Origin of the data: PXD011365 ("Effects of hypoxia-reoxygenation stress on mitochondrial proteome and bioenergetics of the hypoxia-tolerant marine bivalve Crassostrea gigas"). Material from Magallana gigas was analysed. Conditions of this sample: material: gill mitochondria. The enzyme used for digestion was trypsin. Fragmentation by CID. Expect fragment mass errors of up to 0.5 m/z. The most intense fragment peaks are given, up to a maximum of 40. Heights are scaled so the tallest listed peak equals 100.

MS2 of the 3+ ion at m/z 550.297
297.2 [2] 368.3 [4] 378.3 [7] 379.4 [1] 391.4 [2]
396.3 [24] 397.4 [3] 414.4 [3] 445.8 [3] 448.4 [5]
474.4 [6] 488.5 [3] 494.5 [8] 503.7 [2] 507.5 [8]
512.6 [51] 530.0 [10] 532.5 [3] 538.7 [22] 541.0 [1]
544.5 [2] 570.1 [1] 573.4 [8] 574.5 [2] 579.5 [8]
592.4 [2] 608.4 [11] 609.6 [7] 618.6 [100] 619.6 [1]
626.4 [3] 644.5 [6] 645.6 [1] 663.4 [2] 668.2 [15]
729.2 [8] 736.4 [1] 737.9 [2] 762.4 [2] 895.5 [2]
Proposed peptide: EGKVPDKGGHAVGLER
Conf.: 0.99
Calculated mass: 1647.8693 Da; Share of listed intensity explained: 75%; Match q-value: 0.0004; Source protein: Cytochrome c oxidase subunit 5B, mitochondrial (CGI_10019936, K1PZT2); Residues: 56-71; Organism: Magallana gigas
Annotated peaks: 297.2 b3-H2O | 396.3 b4-H2O | 397.4 b4-H2O isotope | 414.4 b4 | 448.4 y9^2+ | 474.4 y4 | 512.6 y10^2+ | 530.0 b11-H2O^2+ | 538.7 b11^2+ | 573.4 y5 | 574.5 y5 isotope | 618.6 y12^2+ | 626.4 b6 | 644.5 y6 | 645.6 y6 isotope | 668.2 y13^2+ | 895.5 y9